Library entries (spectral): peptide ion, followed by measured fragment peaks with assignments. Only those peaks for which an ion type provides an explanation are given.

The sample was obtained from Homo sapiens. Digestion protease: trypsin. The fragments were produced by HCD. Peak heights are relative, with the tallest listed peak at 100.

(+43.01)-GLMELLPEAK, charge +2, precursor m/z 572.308
(129.102, 10) [y1-H2O]|(130.086, 4) [y1-NH3]|(147.113, 9) [y1]|
(186.124, 10) [a2]|(199.108, 4) [internal-PE-CO]|(200.140, 4) [y2-H2O]|
(201.123, 4) [y2-NH3]|(211.144, 2) [internal-LP]|(214.119, 46) [b2]|
(215.140, 3) [internal-EL-CO]|(217.137, 5) [internal-LM-CO]|(218.150, 30) [y2]|
(227.103, 14) [internal-PE]|(233.095, 9) [internal-ME-CO]|(243.134, 3) [internal-EL]|
(245.132, 4) [internal-LM]|(261.090, 22) [internal-ME]|(298.140, 16) [internal-PEA]|
(317.165, 2) [a3]|(329.182, 7) [y3-H2O]|(345.159, 20) [b3]|
(347.193, 4) [y3]|(374.175, 15) [internal-LME]|(411.224, 2) [internal-LPEA]|
(426.237, 5) [y4-H2O]|(444.245, 100) [y4]|(474.201, 15) [b4]|
(539.320, 4) [y5-H2O]|(557.329, 24) [y5]|(670.414, 16) [y6]|
(781.448, 4) [y7-H2O]|(799.457, 19) [y7]|(930.506, 6) [y8]
Reliability: secure, 99%

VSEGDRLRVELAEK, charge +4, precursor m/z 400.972
(129.102, 21) [y1-H2O]|(130.086, 20) [y1-NH3]|(147.113, 16) [y1]|
(159.113, 4) [a2]|(187.108, 2) [b2]|(189.087, 6) [internal-SE-CO]|
(201.087, 1) [internal-AE]|(217.082, 4) [internal-SE]|(258.145, 4) [y2-H2O]|
(276.155, 2) [y2]|(347.192, 1) [y3]|(371.896, 2) [y9+++]|
(429.246, 7) [y11+++]|(460.277, 1) [y4]|(472.260, 13) [y12+++]|
(501.270, 100) [y13+++]|(557.342, 3) [y9++]|(634.846, 9) [y11-NH3++]|
(643.363, 2) [y11++]|(699.374, 1) [y12-NH3++]
Reliability: secure, 98%

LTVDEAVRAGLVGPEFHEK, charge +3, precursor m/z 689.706
(101.072, 10) [internal-AG-CO]|(102.056, 17) [imm(E)]|(110.072, 50) [imm(H)]|
(120.082, 63) [imm(F)]|(127.087, 7) [internal-GP-CO]|(129.067, 6) [internal-AG]|
(129.103, 45) [y1-H2O]|(130.087, 28) [y1-NH3]|(143.118, 17) [internal-AV-CO]|
(147.114, 43) [y1]|(155.082, 7) [internal-GP]|(171.114, 8) [internal-AV]|
(173.129, 35) [internal-TV-CO]|(183.114, 10) [internal-TV-H2O]|(187.145, 100) [a2]|
(197.130, 47) [b2-H2O]|(199.109, 6) [internal-PE-CO]|(201.125, 23) [internal-TV]|
(215.140, 85) [b2]|(217.083, 6) [internal-DE-CO]|(227.104, 11) [internal-PE]|
(242.151, 13) [internal-AGL]|(245.077, 9) [internal-DE]|(254.151, 7) [internal-VGP]|
(258.146, 15) [y2-H2O]|(267.110, 12) [internal-HE]|(276.157, 15) [y2]|
(284.125, 7) [internal-GPE]|(296.198, 20) [b3-H2O]|(316.116, 6) [internal-DEA]|
(316.153, 6) [internal-TVD]|(393.694, 19) [y6++]|(413.216, 24) [y3]|
(422.205, 15) [y7++]|(560.285, 20) [y4]|(670.361, 11) [y12++]|
(719.896, 12) [y13++]|(755.416, 28) [y14++]|(786.382, 24) [y6]|
(810.940, 7) [y15-H2O++]|(819.937, 32) [y15++]|(820.438, 42) [y15++ isotope]|
(843.403, 41) [y7]|(877.453, 80) [y16++]|(926.985, 84) [y17++]|
(942.473, 12) [y8]|(968.513, 10) [y18-H2O++]|(977.510, 30) [y18++]|
(1012.553, 11) [b10]|(1112.585, 6) [y10]|(1125.629, 9) [b11]
Reliability: secure, 99%